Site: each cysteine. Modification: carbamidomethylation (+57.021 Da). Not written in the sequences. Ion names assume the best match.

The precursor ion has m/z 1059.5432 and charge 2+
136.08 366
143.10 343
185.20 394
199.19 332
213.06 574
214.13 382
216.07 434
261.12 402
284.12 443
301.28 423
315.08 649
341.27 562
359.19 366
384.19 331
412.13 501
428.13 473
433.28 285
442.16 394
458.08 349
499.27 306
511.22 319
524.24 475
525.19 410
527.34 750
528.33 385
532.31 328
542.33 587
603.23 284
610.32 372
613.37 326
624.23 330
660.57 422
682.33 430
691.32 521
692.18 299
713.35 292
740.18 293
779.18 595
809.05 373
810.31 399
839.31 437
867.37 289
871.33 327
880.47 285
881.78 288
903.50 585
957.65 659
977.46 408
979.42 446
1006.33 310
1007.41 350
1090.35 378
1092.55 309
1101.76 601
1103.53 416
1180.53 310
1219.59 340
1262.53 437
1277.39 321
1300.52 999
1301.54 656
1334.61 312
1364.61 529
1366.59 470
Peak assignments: 779.18 y6; 1007.41 y8; 1364.61 y11; 213.06 b2; 428.13 b4; 527.34 b5; 624.23 b6-NH3; 185.20 a2
Proposed peptide: LVTNVNLPLM(ox)LDSTEWEK (highly likely)
PTMs: oxidation on M10
Molecular formula: C94H152N22O31S
Calculated mass: 2117.0715 Da
Mass error: +0.2 ppm
Backbone bonds with an ion: 6 of 17
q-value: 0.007

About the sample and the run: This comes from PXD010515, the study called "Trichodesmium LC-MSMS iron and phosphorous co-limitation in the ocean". The origin of the sample is Trichodesmium erythraeum IMS101. Sample details: strain: IMS101. Digestion: trypsin. Instrument: Orbitrap Fusion. MS2 resolution: low (0.5 m/z tolerance).